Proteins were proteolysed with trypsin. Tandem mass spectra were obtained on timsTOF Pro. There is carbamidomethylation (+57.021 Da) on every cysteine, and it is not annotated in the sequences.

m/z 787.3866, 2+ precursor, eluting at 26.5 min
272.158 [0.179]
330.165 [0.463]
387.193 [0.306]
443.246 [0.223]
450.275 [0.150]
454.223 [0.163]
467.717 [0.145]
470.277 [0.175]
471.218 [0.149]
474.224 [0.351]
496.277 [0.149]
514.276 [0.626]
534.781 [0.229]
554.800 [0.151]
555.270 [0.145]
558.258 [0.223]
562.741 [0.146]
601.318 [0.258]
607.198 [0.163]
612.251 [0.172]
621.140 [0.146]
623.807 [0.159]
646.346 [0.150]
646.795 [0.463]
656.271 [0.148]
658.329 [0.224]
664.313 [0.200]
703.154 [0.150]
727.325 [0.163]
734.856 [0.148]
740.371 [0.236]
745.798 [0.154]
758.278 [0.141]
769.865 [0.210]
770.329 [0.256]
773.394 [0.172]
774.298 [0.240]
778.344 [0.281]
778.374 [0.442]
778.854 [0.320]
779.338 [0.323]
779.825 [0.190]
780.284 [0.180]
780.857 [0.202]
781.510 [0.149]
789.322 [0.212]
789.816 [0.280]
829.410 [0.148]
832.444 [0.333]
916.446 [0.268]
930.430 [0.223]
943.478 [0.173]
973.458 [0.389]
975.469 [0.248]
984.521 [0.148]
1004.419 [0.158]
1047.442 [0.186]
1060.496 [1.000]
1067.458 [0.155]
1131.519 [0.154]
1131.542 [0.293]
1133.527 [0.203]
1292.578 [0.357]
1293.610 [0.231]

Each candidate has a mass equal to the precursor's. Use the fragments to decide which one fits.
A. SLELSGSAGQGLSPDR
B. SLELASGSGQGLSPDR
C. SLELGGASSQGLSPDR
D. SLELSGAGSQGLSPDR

Candidate B. Series b and y, matched ions: 6 for A, 11 for B, 5 for C and 7 for D.

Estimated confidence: firm
Labelled peaks: 272.158: int LAS, 330.165: b3, 387.193: y3, 443.246: b4, 474.224: y4, 496.277: b5-H2O, 514.276: b5, 601.318: b6, 658.329: b7, 734.856: y15-H2O²⁺, 778.374: precursor-H2O²⁺, 829.410: y8, 916.446: y9, 930.430: b10, 973.458: y10, 1060.496: y11, 1131.542: y12